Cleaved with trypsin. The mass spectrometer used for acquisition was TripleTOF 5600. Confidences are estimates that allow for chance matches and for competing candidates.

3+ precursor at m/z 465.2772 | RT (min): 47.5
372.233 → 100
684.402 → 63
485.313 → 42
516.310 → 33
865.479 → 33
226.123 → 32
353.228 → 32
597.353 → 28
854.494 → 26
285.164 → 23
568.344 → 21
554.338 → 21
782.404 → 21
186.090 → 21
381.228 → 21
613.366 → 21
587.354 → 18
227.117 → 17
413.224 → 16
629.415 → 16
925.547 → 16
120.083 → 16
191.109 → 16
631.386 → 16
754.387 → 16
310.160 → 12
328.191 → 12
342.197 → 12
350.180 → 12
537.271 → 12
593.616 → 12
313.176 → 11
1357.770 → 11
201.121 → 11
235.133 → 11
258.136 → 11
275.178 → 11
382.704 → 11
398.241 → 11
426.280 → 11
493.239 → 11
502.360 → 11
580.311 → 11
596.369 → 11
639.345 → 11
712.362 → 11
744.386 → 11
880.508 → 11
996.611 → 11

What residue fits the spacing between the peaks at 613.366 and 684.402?
A difference of 71.036 is observed; it matches alanine (A), residue mass 71.037.

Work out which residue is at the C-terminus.
K, lysine.

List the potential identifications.
ANVIAAGLAQIPQK
Posterior probability: 99%

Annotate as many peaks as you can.
684.402  y6
485.313  y4
854.494  y8
186.090  b2
613.366  y5
925.547  y9
398.241  b4
580.311  b7-NH3
596.369  y12-NH3²⁺

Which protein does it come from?
UDP-glucuronosyltransferase (Ugt2b34, Q8K154), residues 324 to 337.

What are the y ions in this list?
y4, y5, y6, y8 and y9.

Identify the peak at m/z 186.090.
m/z 186.090: b2, the first 2 residues (AN), charge 1+.

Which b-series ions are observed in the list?
b2 and b4.